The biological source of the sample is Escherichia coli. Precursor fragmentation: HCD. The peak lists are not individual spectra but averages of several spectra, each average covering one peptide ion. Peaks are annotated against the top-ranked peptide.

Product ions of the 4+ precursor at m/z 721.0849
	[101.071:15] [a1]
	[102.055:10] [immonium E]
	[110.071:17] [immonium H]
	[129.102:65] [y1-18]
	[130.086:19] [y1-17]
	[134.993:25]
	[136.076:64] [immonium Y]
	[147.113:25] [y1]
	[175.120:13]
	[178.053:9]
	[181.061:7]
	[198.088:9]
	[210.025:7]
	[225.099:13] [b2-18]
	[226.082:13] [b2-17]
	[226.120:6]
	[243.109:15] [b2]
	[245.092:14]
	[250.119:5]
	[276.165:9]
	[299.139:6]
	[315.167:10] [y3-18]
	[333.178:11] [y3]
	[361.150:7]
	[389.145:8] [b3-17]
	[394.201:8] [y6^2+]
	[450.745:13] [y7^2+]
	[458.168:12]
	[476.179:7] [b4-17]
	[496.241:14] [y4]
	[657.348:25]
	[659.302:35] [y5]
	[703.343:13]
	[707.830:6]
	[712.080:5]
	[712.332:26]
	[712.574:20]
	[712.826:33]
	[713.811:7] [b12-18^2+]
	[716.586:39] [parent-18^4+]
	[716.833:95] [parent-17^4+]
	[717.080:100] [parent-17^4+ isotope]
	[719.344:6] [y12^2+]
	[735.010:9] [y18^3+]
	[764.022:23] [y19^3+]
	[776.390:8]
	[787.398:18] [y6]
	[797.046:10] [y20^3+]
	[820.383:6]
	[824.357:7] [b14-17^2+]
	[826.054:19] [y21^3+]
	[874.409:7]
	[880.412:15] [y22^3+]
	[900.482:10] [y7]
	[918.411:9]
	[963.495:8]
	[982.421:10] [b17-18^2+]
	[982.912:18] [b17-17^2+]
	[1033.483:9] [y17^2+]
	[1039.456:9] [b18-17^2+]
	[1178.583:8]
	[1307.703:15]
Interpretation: QNYSVSHNGRWDYGTSELKYYGEK, 99%
PTMs: none; Molecular formula: C128H181N35O42; Theoretical neutral mass: 2880.3103 Da; Bonds covered: 13 of 23; Source protein: Colicin I receptor (cirA, P17315)